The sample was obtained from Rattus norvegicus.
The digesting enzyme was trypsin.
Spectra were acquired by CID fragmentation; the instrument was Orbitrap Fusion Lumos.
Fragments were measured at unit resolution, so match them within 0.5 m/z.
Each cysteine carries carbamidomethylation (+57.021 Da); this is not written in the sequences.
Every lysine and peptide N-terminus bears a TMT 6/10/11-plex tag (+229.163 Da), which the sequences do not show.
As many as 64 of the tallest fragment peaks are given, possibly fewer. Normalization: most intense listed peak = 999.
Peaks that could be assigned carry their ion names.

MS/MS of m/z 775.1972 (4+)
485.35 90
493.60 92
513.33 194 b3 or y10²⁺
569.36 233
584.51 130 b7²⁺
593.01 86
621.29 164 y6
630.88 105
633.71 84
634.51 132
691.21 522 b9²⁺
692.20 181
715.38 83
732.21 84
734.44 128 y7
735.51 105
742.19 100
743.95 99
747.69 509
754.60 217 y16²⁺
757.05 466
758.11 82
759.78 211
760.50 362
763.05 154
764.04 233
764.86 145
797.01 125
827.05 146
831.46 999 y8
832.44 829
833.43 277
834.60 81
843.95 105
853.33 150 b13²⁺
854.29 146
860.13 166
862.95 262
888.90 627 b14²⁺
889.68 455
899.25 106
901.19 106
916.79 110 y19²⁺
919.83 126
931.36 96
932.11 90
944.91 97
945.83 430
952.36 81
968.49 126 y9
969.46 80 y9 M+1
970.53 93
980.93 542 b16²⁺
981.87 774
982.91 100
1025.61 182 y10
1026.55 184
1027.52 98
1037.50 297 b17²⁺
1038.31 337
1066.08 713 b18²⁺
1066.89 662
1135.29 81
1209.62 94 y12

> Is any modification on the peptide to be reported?
No.

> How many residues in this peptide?
Its length is 27 residues.

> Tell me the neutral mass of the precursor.
3096.760 Da, which is the difference m/z − 1.00728 multiplied by 4.

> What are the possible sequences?
  LGIPAEKVNPLGGAIALGHPLGCTGAR - 0.99

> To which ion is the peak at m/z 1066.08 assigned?
The peak at m/z 1066.08 is b18²⁺: the first 18 residues (LGIPAEKVNPLGGAIALG), charge 2+.

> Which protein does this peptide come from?
3-ketoacyl-CoA thiolase A, peroxisomal (Acaa1a, P21775), residues 369 to 395; number of other genes with the same peptide: 2.